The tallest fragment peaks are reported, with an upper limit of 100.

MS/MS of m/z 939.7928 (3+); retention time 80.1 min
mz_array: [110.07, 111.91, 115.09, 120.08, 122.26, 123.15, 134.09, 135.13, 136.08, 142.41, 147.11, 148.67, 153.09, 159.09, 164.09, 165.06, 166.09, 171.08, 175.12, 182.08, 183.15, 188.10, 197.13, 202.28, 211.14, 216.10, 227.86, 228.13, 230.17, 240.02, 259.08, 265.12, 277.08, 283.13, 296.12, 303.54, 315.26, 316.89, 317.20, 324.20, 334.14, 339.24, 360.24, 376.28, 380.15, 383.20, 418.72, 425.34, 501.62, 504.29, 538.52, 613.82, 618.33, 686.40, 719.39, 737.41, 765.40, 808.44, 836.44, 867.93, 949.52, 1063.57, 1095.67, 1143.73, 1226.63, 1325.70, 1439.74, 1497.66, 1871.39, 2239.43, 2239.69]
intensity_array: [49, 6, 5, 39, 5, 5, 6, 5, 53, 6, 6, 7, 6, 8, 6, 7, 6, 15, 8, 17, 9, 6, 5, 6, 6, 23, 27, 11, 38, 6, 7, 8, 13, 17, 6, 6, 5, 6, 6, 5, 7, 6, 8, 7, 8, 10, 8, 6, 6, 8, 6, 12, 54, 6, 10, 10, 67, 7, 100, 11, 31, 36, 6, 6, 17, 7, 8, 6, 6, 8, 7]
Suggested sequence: [TMT6plex]-SATEFAINYVNTHGPLVM[Oxidation]ETNTY (probable); [TMT6plex]-SATEFAINYVNTHGP[Oxidation]LVMETNTY (outside chance)
PTMs: a TMT 6/10/11-plex tag on the N-terminus and oxidation on M18; Calculated monoisotopic mass: 2816.3530 Da; Precursor mass error: +1.3 ppm; Share of listed intensity explained: 68%; Bond coverage: 12 of 22; Order not shown by the fragments: A2-E4, T12-G14, P15-N21
Fragment matches for the first candidate: 182.08 (y1+), 283.13 (y2+), 317.20 (b1+), 618.33 (b4+), 765.40 (b5+), 836.44 (b6+), 949.52 (b7+), 1063.57 (b8+), 1226.63 (b9+), 1325.70 (b10+), 1439.74 (b11+), 867.93 (b14++), 265.12 (y2-H2O+), 380.15 (y3-NH3+), 360.24 (a2+), 737.41 (a5+), 808.44 (a6+), 183.15 (internal PL-CO), 188.10 (internal NT-CO), 211.14 (internal PL), 216.10 (internal NT), 228.13 (internal IN), 259.08 (internal M[Oxidation]E-H2O), 277.08 (internal M[Oxidation]E), 110.07 (imm(H)), 120.08 (imm(F)), 136.08 (imm(Y)), 230.17 (tag ion)

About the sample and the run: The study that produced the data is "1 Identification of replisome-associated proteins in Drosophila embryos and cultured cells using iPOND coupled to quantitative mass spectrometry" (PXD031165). The sample was prepared from Drosophila melanogaster. Sample details: extract: iPOND streptavidin pull-down of EdU-labelled nascent chromatin; multiplexed conditions: EdU pulse and thymidine chase replicates. Protein digestion was performed with trypsin. Fragmentation mode: HCD.